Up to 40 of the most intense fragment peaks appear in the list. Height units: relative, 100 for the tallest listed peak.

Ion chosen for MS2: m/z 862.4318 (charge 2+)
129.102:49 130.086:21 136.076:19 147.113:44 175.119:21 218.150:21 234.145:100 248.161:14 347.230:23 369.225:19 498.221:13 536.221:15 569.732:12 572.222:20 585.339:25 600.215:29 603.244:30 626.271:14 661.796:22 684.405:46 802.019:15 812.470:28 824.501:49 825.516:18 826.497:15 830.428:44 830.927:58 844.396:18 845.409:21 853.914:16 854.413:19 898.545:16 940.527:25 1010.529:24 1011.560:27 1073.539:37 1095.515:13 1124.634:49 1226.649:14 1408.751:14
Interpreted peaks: y1-H2O+ 129.102 | y1-NH3+ 130.086 | y1+ 147.113 | y2+ 234.145 | y3+ 347.230 | y4+ 498.221 | b5+ 585.339 | b6+ 684.405 | b7+ 812.470 | prec-NH3++ 853.914 | prec-NH3++ M+1 854.413 | b8+ 940.527 | b9+ 1011.560 | b11+ 1226.649
ID: SRDLLVQQASQC(+47.98)LSK
Reliability: 0.90
Chemical formula: C69H122N22O27S; Monoisotopic mass: 1722.8570 Da; Mass error: -4.6 ppm; Cleavages seen: 9 of 14; Source protein: Heterogeneous nuclear ribonucleoprotein U-like protein 2 (HNRNPUL2, Q1KMD3); Protein positions: 507-521; Measured neutral mass: 1722.849 Da; Stretches of unproven order: S1-L5, S10-Q11

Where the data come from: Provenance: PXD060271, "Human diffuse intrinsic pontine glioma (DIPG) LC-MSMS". The sample was sourced from Homo sapiens. The digesting enzyme was trypsin. The measurements used Q Exactive HF as the mass spectrometer and HCD for fragmentation.